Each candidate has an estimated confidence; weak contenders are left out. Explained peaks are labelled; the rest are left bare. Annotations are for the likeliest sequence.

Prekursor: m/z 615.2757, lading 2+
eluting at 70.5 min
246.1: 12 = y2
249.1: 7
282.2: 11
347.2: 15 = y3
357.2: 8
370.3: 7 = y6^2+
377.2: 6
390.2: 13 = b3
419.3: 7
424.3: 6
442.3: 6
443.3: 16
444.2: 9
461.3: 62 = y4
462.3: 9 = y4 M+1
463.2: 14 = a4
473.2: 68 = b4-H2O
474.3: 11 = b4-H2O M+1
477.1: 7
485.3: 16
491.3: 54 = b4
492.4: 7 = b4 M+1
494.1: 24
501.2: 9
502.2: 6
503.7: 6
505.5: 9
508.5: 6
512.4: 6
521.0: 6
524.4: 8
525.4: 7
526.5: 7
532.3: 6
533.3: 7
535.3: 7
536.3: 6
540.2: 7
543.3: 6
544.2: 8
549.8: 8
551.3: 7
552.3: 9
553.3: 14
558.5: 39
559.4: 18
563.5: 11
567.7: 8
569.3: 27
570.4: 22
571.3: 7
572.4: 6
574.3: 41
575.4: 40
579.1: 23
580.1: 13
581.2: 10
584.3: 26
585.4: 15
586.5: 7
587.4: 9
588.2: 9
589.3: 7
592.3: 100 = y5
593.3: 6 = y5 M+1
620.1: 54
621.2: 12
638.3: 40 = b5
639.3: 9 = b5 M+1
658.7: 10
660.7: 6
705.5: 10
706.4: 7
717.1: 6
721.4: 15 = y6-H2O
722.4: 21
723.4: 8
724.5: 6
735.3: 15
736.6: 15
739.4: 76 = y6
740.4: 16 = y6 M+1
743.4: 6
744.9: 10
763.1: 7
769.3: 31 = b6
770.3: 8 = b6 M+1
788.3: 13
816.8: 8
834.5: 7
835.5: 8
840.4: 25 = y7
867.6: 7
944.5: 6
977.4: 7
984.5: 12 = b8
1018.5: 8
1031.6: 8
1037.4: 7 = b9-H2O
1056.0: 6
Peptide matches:
* (pyro)-QMFTFMNTAR	very strong
PTMs: cyclisation to pyroglutamate on the N-terminus
Error: -0.0 ppm
Explained intensity: 41%
Cleavages seen: 6 of 9
Protein's organism: Trypanosoma cruzi
Residues whose order the peaks leave open: Q1-F3, A9-R10

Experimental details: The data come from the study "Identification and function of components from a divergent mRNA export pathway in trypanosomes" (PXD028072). The sample comes from Trypanosoma cruzi Dm28c. Recorded for this sample: strain: Dm28c; genotype: wild type. The sample was digested using trypsin. What were the spectra measured on? LTQ Orbitrap XL ETD. Expect fragment mass errors of up to 0.5 m/z.